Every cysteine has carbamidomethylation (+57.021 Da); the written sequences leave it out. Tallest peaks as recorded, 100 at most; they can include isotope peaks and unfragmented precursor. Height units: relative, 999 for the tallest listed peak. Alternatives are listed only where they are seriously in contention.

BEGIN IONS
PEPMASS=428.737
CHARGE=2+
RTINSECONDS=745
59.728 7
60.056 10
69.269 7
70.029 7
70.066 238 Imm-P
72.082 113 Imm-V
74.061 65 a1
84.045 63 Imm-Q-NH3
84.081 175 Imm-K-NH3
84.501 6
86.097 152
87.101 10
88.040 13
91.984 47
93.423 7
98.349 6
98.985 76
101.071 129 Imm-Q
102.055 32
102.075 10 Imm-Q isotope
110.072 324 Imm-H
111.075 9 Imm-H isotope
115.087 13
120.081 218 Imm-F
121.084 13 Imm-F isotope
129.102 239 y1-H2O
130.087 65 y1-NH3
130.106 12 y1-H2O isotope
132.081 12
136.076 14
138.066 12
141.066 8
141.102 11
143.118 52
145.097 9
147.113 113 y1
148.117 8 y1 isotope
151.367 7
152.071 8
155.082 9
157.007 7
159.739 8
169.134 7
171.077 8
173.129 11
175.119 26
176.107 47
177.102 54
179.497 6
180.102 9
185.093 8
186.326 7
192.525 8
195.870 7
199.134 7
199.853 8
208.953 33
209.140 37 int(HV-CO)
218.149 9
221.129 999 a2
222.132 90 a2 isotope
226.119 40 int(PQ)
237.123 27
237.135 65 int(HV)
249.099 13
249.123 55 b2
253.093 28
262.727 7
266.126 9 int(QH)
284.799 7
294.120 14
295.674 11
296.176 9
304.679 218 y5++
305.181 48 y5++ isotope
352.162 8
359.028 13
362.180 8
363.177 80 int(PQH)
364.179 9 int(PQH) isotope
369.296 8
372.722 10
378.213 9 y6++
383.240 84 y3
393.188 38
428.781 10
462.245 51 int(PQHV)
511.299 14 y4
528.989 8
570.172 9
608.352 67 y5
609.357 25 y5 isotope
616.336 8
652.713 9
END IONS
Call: TFPQHVK
Probability correct: 0.90
Modifications: none
Chemical formula: C40H61N11O10
Cleavages seen: 5 of 6
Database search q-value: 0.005
Observed mass: 855.459 Da

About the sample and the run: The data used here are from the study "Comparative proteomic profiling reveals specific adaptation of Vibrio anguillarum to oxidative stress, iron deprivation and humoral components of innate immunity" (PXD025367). Recorded for this sample: organism: Vibrio anguillarum. Digestion: trypsin. Fragmentation was carried out by HCD, with Q Exactive as the instrument.